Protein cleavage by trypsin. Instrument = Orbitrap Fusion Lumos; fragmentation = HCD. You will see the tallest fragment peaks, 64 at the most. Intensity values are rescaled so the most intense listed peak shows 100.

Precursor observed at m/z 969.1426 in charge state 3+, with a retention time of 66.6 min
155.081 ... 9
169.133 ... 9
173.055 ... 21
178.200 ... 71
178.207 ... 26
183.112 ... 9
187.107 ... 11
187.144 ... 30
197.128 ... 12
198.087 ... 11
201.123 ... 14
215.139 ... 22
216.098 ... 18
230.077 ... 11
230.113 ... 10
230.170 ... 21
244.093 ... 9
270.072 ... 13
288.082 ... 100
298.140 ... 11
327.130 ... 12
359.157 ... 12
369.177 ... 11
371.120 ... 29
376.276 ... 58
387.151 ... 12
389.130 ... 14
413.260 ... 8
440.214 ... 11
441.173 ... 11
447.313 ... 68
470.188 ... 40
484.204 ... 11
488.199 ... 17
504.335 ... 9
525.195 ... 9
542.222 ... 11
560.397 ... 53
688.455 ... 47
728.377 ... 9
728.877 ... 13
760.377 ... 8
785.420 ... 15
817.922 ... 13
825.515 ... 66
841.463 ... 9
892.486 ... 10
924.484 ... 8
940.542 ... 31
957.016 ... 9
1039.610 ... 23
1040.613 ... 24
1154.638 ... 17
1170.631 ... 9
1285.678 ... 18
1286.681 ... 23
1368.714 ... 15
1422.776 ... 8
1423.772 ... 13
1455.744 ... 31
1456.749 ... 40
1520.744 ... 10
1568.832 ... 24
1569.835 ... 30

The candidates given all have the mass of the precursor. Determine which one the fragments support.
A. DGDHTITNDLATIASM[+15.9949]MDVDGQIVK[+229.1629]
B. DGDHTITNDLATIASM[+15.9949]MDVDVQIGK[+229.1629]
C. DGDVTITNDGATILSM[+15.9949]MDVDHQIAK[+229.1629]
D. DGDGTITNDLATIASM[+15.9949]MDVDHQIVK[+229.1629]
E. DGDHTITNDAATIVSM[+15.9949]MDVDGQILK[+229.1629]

Option C. Matched b and y ions stand at 3 for A, 3 for B, 15 for C, 3 for D and 3 for E.

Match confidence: 0.95
Annotated peaks: {"288.082": "b3", "447.313": "y2", "825.515": "y5", "376.276": "y1", "560.397": "y3", "688.455": "y4", "1456.749": "y11-CH4SO 13C", "470.188": "b5-H2O", "1455.744": "y11-CH4SO", "940.542": "y6", "187.144": "int. TI-CO", "1569.835": "y12-CH4SO 13C", "1568.832": "y12-CH4SO", "1040.613": "y7 13C", "1286.681": "y9 13C", "1039.610": "y7", "215.139": "int. TI", "173.055": "b2", "230.170": "tag ion", "1285.678": "y9", "216.098": "int. TN", "1154.638": "y8", "488.199": "b5", "1368.714": "y10-CH4SO", "201.123": "int. VT", "728.877": "y11-CH4SO^2 13C", "270.072": "b3-H2O", "387.151": "b4", "197.128": "int. TI-H2O", "359.157": "a4", "230.077": "int. ND", "198.087": "int. TN-H2O", "230.113": "int. GAT", "728.377": "y11-CH4SO^2", "183.112": "int. VT-H2O", "244.093": "int. DGA", "760.377": "y11^2", "413.260": "y5^2"}